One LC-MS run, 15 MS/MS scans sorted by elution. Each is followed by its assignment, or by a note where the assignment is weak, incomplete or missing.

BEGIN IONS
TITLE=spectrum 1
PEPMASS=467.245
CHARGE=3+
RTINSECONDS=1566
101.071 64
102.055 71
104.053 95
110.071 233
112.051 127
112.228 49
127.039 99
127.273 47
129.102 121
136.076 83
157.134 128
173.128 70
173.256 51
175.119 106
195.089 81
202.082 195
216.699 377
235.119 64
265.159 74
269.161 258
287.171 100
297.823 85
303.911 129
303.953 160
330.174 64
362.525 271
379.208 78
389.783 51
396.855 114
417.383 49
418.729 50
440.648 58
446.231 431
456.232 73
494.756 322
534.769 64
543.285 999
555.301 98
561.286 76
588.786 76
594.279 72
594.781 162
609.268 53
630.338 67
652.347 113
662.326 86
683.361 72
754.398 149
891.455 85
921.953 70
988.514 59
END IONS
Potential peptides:
1. GGSLPPHAQVHGSR (confident, 99%)
Explained intensity: 47%
From protein: Basement membrane-specific heparan sulfate proteoglycan core protein (Hspg2, E9PZ16)
Residues: 2087-2100
What each peak is: 101.071 is immonium Q, 110.071 is immonium H, 175.119 is y1, 195.089 is internal-HG, 202.082 is b3, 235.119 is internal-PH, 446.231 is y8^2, 456.232 is y4, 494.756 is y9^2, 534.769 is y10-NH3^2, 543.285 is y10^2, 555.301 is y5, 630.338 is internal-PPHAQV, 683.361 is y6, 754.398 is y7, 891.455 is y8, 988.514 is y9

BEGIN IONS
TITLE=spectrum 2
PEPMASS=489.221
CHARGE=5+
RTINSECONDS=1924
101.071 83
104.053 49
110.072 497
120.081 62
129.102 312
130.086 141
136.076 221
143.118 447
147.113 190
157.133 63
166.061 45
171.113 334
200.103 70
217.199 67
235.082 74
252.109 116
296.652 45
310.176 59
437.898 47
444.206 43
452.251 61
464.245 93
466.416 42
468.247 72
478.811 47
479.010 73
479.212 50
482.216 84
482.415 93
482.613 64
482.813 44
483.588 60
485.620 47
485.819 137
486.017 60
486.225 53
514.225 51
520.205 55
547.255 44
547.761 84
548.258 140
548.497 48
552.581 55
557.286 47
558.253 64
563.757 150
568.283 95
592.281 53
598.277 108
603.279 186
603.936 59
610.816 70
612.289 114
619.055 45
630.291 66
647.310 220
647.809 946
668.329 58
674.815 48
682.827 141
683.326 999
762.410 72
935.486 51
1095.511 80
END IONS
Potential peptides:
1. NHMHLHTGDRPYEC(cam)HLC(cam)HK (fairly confident, 90%)
Explained intensity: 26%
From protein: Zinc finger and BTB domain-containing protein 7B (Zbtb7b, Q64321)
Residues: 423-441
What each peak is: 104.053 is immonium M, 110.072 is immonium H, 129.102 is y1-H2O, 130.086 is y1-NH3, 136.076 is immonium Y, 147.113 is y1, 235.082 is b2-NH3, 252.109 is b2, 444.206 is y3, 466.416 is y18^5, 485.620 is precursor-H2O^5, 485.819 is precursor-NH3^5, 486.017 is precursor-NH3^5 13C, 520.205 is b4, 557.286 is y4, 558.253 is y13^3, 603.936 is y14^3

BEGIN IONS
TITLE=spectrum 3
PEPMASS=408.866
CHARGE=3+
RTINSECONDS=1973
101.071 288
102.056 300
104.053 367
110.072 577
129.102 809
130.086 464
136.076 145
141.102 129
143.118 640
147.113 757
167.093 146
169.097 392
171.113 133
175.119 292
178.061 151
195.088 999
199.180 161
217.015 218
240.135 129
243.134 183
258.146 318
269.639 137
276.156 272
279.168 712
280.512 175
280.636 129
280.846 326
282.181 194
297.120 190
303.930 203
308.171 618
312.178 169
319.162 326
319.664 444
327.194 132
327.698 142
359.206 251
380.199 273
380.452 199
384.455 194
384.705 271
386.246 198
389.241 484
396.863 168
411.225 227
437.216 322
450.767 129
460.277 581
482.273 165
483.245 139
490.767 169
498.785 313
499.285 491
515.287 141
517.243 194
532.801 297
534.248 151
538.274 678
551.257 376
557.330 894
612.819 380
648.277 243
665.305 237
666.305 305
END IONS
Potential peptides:
1. MQEGQLPEHR (fairly confident, 90%)
Explained intensity: 15%
From protein: Periplakin (Ppl, Q9R269)
Residues: 59-68
What each peak is: 101.071 is immonium Q, 102.056 is immonium E, 104.053 is immonium M, 110.072 is immonium H, 175.119 is y1, 269.639 is y4^2, 312.178 is y2, 483.245 is y8^2, 538.274 is y4
Probable co-eluting peptide: GHLENNPALEK, 3+, precursor 407.88. Ions: 147.113 is y1, 195.088 is b2, 276.156 is y2, 308.171 is b3, 389.241 is y3, 437.216 is b4, 460.277 is y4, 551.257 is b5, 557.330 is y5, 665.305 is b6

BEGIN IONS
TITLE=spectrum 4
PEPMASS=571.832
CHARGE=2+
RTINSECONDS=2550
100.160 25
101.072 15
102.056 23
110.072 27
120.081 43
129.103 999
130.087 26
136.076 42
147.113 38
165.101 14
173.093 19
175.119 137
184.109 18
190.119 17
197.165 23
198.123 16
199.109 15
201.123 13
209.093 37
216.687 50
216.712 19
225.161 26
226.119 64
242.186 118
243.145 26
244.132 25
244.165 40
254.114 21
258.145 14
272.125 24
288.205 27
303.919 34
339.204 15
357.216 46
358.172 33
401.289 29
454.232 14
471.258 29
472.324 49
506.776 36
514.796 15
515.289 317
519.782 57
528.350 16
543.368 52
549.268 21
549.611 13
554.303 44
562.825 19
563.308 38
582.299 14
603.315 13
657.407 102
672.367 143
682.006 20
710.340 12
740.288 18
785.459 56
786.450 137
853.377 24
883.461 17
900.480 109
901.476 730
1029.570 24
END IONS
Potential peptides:
1. LKDENAALIR (confident, 99%)
Explained intensity: 45%
From protein: Protein phosphatase 1 regulatory subunit 12C (Ppp1r12c, Q3UMT1)
Residues: 766-775
What each peak is: 102.056 is immonium E, 175.119 is y1, 225.161 is b2-NH3, 242.186 is b2, 244.132 is internal-KD, 288.205 is y2, 339.204 is b3-H2O, 357.216 is b3, 401.289 is y3, 472.324 is y4, 506.776 is y9-NH3^2, 515.289 is y9^2, 543.368 is y5, 562.825 is precursor-H2O^2, 657.407 is y6, 786.450 is y7, 883.461 is y8-H2O, 901.476 is y8, 1029.570 is y9
Probable co-eluting peptide: NKDLPESALR, 2+, precursor 571.81. Ions: 243.145 is b2, 358.172 is b3, 471.258 is b4, 672.367 is y6, 785.459 is y7, 900.480 is y8

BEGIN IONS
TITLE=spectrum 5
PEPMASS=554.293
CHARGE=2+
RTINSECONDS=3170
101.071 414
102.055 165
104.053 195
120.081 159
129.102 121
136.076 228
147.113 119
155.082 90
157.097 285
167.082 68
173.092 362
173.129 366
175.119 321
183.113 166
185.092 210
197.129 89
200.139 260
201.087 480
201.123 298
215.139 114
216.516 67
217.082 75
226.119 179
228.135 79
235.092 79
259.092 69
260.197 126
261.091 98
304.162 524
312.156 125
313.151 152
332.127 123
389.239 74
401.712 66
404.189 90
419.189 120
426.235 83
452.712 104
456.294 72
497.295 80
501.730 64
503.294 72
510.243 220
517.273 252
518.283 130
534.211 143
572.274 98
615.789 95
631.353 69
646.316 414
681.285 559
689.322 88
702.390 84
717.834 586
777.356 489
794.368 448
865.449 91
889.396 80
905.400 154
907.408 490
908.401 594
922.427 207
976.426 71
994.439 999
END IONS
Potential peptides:
1. ELYAQLQSR (fairly confident, 90%)
Explained intensity: 12%
From protein: A-kinase anchor protein 9 (Akap9, Q70FJ1)
Residues: 3212-3220
What each peak is: 101.071 is immonium Q, 102.055 is a1, 136.076 is immonium Y, 175.119 is y1, 215.139 is a2, 503.294 is y4, 631.353 is y5, 702.390 is y6, 865.449 is y7
Probable co-eluting peptide: SPQIFDDER, 2+, precursor 553.76. Ions: 185.092 is b2, 304.162 is y2, 313.151 is b3, 419.189 is y3, 426.235 is b4, 681.285 is y5, 794.368 is y6, 922.427 is y7

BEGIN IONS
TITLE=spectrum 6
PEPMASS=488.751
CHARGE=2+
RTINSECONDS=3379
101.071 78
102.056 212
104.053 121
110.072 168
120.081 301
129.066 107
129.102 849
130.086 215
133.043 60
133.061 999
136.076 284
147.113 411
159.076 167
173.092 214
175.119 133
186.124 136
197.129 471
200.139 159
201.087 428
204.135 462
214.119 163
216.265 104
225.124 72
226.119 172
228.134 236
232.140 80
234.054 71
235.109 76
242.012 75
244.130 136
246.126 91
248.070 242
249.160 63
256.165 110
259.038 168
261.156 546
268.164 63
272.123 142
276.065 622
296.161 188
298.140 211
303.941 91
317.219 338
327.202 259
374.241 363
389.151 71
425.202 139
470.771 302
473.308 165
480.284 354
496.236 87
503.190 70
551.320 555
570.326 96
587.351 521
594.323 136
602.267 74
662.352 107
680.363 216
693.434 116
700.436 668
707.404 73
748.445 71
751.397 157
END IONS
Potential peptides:
1. DC(cam)LNVLNK selected as M+1 (fairly confident, 90%)
2. EKGQC(cam)GIGK (doubtful, 5%)
Another sequence also explains some of the peaks.
Explained intensity: 37%
What each peak is for the first candidate: 129.102 is y1-H2O, 130.086 is y1-NH3, 133.043 is immonium C(cam), 147.113 is y1, 244.130 is y2-NH3, 248.070 is a2, 261.156 is y2, 276.065 is b2, 327.202 is internal-LNV, 374.241 is y3, 389.151 is b3, 473.308 is y4, 503.190 is b4, 570.326 is y5-NH3, 587.351 is y5, 602.267 is b5, 700.436 is y6

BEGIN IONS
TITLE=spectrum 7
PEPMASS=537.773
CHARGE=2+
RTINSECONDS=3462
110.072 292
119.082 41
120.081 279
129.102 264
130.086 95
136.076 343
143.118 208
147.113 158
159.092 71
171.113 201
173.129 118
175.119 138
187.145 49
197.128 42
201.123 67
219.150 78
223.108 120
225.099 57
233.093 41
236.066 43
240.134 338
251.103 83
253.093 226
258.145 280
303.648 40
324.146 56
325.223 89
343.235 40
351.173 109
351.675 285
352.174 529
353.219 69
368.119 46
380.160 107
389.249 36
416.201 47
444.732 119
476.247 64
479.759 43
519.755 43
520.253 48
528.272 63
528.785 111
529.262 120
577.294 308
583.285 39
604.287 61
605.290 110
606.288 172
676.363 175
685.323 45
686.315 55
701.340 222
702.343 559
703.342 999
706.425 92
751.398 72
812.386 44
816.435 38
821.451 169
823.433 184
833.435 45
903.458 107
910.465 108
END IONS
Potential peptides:
1. YSFVTTAER selected as M+1 (fairly confident, 90%)
Explained intensity: 21%
What each peak is: 120.081 is immonium F, 136.076 is immonium Y, 175.119 is y1, 223.108 is a2, 233.093 is b2-H2O, 251.103 is b2, 380.160 is b3-H2O, 476.247 is y4, 577.294 is y5, 676.363 is y6, 823.433 is y7, 910.465 is y8

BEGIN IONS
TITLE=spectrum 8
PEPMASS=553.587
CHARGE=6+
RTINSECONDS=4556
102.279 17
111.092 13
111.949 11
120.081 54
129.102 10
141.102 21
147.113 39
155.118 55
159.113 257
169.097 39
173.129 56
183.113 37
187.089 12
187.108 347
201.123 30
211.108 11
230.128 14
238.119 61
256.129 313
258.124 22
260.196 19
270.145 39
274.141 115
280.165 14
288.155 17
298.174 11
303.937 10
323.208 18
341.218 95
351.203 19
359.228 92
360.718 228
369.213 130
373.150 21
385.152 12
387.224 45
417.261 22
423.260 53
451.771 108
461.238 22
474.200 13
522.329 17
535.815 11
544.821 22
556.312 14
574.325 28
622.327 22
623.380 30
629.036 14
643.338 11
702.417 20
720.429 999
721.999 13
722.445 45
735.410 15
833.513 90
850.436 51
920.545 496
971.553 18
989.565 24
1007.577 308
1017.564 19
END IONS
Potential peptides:
1. EC(cam)LAPFSGGSFFEHEGRPLC(cam)ENHFHAQR (tentative, 60%)
2. another sequence or form (tentative, 40%)
What each peak is: 120.081 is immonium F, 385.152 is b3-H2O, 474.200 is b4, 721.999 is y17^3
Probable co-eluting peptide: VSSLPTVYLK, 2+, precursor 553.83. Ions: 147.113 is y1, 187.108 is b2, 260.196 is y2, 274.141 is b3, 387.224 is b4, 423.260 is y3, 522.329 is y4, 623.380 is y5, 720.429 is y6, 833.513 is y7, 920.545 is y8, 1007.577 is y9

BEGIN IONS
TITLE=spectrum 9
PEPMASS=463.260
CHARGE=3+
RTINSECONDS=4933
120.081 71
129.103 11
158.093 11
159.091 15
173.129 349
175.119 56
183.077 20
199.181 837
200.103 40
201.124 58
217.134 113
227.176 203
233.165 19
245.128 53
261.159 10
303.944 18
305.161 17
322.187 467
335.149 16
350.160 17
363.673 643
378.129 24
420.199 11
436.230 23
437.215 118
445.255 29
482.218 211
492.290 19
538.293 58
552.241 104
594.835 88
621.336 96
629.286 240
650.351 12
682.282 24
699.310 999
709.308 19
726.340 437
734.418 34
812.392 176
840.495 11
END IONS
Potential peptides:
1. AQLWSGFLGRPR (fairly confident, 90%)
Explained intensity: 7%
From protein: Telomerase protein component 1 (Tep1, P97499)
Residues: 1915-1926
What each peak is: 120.081 is immonium F, 158.093 is y1-NH3, 159.091 is immonium W, 175.119 is y1, 183.077 is b2-NH3, 200.103 is b2, 445.255 is y8^2, 538.293 is y9^2, 594.835 is y10^2, 650.351 is y11-NH3^2
Probable co-eluting peptide: IIFDDFR, 2+, precursor 463.24. Ions: 227.176 is b2, 322.187 is y2, 437.215 is y3, 552.241 is y4, 699.310 is y5, 812.392 is y6

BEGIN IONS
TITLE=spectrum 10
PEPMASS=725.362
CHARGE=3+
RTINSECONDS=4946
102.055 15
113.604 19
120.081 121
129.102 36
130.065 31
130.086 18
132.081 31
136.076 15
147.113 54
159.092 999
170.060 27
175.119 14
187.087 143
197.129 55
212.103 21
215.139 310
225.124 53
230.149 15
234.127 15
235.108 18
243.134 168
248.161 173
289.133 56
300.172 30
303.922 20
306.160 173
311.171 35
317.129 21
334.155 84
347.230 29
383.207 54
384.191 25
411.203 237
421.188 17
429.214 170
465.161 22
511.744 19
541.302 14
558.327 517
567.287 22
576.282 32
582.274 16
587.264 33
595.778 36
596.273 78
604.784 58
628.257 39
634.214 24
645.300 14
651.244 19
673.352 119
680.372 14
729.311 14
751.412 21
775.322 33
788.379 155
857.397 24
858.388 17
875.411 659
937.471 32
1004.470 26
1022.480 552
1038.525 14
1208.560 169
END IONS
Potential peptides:
1. KLQWM(ox)AGGTFTGEALQYTR (fairly confident, 90%)
Explained intensity: 21%
From protein: Collagen alpha-1(VI) chain (Col6a1, Q04857)
Residues: 692-710
What each peak is: 102.055 is immonium E, 120.081 is immonium F, 136.076 is immonium Y, 159.092 is immonium W, 175.119 is y1, 567.287 is y4, 680.372 is y5, 751.412 is y6, 937.471 is y8, 1038.525 is y9
Probable co-eluting peptide: ELWFSDDPNVTK, 2+, precursor 725.85. Ions: 147.113 is y1, 243.134 is b2, 248.161 is y2, 347.230 is y3, 429.214 is b3, 558.327 is y5, 576.282 is b4, 673.352 is y6, 788.379 is y7, 875.411 is y8, 1022.480 is y9, 1208.560 is y10

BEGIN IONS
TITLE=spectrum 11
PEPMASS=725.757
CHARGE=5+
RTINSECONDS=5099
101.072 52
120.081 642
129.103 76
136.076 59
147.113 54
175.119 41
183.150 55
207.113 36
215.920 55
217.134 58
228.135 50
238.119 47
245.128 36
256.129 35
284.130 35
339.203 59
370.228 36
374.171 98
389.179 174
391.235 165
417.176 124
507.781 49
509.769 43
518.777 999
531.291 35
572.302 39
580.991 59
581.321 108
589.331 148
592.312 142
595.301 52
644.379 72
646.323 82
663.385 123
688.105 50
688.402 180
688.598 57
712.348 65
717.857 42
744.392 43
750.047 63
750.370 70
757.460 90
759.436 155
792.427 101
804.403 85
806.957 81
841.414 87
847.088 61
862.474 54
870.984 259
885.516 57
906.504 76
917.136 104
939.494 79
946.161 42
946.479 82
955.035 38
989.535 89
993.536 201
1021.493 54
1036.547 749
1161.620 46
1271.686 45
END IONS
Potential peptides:
1. VQSNC(cam)SLSPIQYLTDDKTSAQVSLTEGHKFDR (fairly confident, 90%)
Explained intensity: 18%
From protein: von Willebrand factor A domain-containing protein 5A (Vwa5a, Q99KC8)
Residues: 195-226
What each peak is: 101.072 is immonium Q, 120.081 is immonium F, 136.076 is immonium Y, 175.119 is y1, 228.135 is b2, 595.301 is y10^2, 712.348 is y19^3, 744.392 is y13^2, 750.047 is y20^3, 804.403 is y21^3, 847.088 is y22^3, 917.136 is y24^3

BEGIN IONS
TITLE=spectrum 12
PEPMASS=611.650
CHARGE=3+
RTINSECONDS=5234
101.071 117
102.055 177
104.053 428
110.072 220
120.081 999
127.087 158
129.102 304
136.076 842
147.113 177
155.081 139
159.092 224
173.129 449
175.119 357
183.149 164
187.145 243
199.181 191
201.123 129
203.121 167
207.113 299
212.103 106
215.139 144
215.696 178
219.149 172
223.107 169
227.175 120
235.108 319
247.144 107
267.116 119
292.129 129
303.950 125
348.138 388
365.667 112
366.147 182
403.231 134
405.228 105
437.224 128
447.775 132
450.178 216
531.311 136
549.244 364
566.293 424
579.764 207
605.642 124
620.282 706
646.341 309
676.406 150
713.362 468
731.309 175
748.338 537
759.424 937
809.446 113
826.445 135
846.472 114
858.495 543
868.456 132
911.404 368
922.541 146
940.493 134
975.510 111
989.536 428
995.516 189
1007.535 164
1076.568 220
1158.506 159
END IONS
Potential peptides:
1. HKLTLESLYQAVC(cam)DR (confident, 99%)
Explained intensity: 29%
From protein: Ubiquitin carboxyl-terminal hydrolase 4 (Usp4, P35123)
Residues: 612-626
What each peak is: 101.071 is immonium Q, 102.055 is immonium E, 110.072 is immonium H, 136.076 is immonium Y, 175.119 is y1, 365.667 is y6-H2O^2, 405.228 is b7^2, 450.178 is y3, 549.244 is y4, 605.642 is precursor-H2O^3, 620.282 is y5, 731.309 is y6-NH3, 748.338 is y6, 809.446 is b7, 911.404 is y7, 922.541 is b8
Probable co-eluting peptide: GPGVDKEPLNLFYVER, 3+, precursor 611.66. Ions: 155.081 is b2, 212.103 is b3, 403.231 is y3, 566.293 is y4, 713.362 is y5, 826.445 is y6, 940.493 is y7

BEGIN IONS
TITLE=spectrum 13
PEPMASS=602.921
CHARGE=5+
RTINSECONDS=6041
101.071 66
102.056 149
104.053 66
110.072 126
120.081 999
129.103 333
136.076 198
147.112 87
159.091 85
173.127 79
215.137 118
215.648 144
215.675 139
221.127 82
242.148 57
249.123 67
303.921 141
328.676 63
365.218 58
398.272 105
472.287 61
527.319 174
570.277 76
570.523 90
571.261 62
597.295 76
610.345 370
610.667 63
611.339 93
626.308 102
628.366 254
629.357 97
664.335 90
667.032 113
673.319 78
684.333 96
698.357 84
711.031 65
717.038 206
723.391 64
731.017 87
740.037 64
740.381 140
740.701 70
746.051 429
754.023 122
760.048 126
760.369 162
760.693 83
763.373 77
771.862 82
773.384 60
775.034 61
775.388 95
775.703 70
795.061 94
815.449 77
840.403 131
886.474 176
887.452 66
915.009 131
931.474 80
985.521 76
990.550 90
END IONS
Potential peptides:
1. KGVLETFSGTETNKIWPHVYSFLQTK (fairly confident, 90%)
Explained intensity: 55%
From protein: GTP:AMP phosphotransferase AK3, mitochondrial (Ak3, Q9WTP7)
Residues: 190-215
What each peak is: 101.071 is immonium Q, 102.056 is immonium E, 110.072 is immonium H, 120.081 is immonium F, 129.103 is y1-H2O, 136.076 is immonium Y, 147.112 is y1, 159.091 is immonium W, 221.127 is internal-TF-CO, 242.148 is internal-LQ, 249.123 is internal-TF, 398.272 is b4, 527.319 is b5, 610.345 is b6-H2O, 611.339 is b6-NH3, 628.366 is b6, 717.038 is y18^3, 723.391 is y6, 746.051 is y19^3, 795.061 is y20^3, 815.449 is y13-NH3^2, 886.474 is y7, 887.452 is b16-H2O^2, 985.521 is y8

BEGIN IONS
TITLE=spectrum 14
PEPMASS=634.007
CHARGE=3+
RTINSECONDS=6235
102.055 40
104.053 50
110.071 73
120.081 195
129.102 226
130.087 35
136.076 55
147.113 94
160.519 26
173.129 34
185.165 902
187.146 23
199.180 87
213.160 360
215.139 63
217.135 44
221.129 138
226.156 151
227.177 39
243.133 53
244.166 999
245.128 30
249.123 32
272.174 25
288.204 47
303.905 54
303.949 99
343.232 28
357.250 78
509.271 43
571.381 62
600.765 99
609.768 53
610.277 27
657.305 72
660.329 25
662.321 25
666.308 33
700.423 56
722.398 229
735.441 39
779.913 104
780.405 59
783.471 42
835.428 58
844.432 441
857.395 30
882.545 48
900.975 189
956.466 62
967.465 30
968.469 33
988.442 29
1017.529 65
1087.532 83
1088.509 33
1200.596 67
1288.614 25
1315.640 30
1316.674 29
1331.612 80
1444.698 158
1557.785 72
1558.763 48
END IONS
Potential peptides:
1. VLEDVREDMLETLIPK (confident, 99%)
Explained intensity: 67%
From protein: G-patch domain and KOW motifs-containing protein (Gpkow, Q56A08)
Residues: 413-428
What each peak is: 102.055 is immonium E, 104.053 is immonium M, 129.102 is y1-H2O, 130.087 is y1-NH3, 147.113 is y1, 185.165 is a2, 187.146 is internal-TL-CO, 199.180 is internal-LI-CO, 213.160 is b2, 215.139 is internal-TL, 226.156 is y2-H2O, 227.177 is internal-LI, 243.133 is internal-LE, 244.166 is y2, 357.250 is y3, 571.381 is y5, 700.423 is y6, 722.398 is y12^2, 779.913 is y13^2, 835.428 is y14-H2O^2, 844.432 is y14^2, 900.975 is y15^2, 956.466 is b8, 1200.596 is b10

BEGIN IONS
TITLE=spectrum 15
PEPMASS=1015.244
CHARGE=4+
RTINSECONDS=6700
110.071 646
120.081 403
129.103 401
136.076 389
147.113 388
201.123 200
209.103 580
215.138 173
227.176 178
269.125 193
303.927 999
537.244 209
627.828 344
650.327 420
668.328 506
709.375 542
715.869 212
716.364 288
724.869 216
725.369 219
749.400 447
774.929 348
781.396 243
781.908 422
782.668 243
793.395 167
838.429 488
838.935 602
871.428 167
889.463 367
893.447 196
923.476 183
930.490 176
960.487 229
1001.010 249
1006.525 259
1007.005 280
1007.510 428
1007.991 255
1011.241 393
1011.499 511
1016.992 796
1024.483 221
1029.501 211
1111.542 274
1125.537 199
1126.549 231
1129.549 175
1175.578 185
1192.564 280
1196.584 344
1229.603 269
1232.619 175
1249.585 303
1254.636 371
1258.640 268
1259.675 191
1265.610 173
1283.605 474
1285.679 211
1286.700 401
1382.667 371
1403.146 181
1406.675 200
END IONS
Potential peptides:
1. HAEGQLSFIQHSLINPEVFC(cam)FADYPC(cam)HTVATDILK (fairly confident, 90%)
Explained intensity: 34%
From protein: CCR4-NOT transcription complex subunit 1 (Cnot1, Q6ZQ08)
Residues: 401-435
What each peak is: 110.071 is immonium H, 120.081 is immonium F, 129.103 is y1-H2O, 136.076 is immonium Y, 147.113 is y1, 209.103 is b2, 627.828 is y11^2, 668.328 is b12^2, 715.869 is b13-H2O^2, 716.364 is b13-NH3^2, 724.869 is b13^2, 725.369 is b13^2 13C, 781.396 is b14^2, 793.395 is y14-H2O^2, 838.429 is b15^2, 838.935 is b15^2 13C, 1001.010 is b18^2, 1111.542 is b10, 1254.636 is y11

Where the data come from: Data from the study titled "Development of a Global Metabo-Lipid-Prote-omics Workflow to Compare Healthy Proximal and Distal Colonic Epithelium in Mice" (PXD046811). Sampled organism(s): Mus musculus. Recorded for this sample: genotype: wild type; health: healthy. The peptides come from proteins digested with trypsin. Spectra were acquired by HCD fragmentation; the instrument was Q Exactive HF-X.